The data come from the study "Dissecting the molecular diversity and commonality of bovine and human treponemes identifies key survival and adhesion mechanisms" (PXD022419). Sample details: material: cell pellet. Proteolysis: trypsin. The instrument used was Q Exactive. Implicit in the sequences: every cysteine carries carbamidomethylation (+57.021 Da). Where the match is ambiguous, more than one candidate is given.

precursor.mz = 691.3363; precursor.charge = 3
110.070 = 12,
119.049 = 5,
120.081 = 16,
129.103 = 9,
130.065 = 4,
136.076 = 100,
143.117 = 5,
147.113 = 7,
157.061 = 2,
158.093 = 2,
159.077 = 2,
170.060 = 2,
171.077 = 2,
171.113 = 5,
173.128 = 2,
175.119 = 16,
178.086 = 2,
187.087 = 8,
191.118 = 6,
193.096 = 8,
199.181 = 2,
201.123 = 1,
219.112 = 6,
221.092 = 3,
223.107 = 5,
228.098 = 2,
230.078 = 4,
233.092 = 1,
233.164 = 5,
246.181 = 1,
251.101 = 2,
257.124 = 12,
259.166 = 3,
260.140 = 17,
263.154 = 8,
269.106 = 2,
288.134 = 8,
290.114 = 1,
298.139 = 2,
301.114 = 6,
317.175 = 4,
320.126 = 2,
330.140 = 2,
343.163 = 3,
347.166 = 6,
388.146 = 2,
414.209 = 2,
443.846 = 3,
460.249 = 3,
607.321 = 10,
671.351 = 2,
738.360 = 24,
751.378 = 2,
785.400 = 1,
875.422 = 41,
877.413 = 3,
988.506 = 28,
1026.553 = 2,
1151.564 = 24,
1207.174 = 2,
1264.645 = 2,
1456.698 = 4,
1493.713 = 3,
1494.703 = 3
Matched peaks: 136.076 is imm(Y); 875.422 is y7; 988.506 is y8; 1151.564 is y9; 738.360 is y6; 175.119 is y1; 120.081 is imm(F); 110.070 is imm(H); 607.321 is y5; 193.096 is internal GY-CO; 347.166 is y3; 301.114 is internal AND; 143.117 is a2; 171.113 is b2; 223.107 is internal YS-CO; 230.078 is internal ND; 343.163 is internal NDL; 460.249 is y4; 1493.713 is y12; 221.092 is internal GY; 251.101 is internal YS; 388.146 is internal SAND; 269.106 is internal HM; 1264.645 is y10; 159.077 is internal SA; 330.140 is y3-NH3; 158.093 is y1-NH3; 233.092 is internal YS-H2O
ID: LGYSSANDLYLHMFIGDR
Probability: 0.99
Also possible: -
Mods: none
Chemical formula: C93H138N24O28S
Calculated mass: 2070.9833 Da
Precursor mass error: +1.8 ppm
Bond coverage: 11 of 17
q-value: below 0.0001
Source protein: Ion-translocating oxidoreductase complex subunit D (rnfD, A0A0B7GUH1)
Residues: 197-214
Observed mass: 2070.987 Da
Residues the ladder does not order: L1-G2, Y3-A6, N7-D8, G16-D17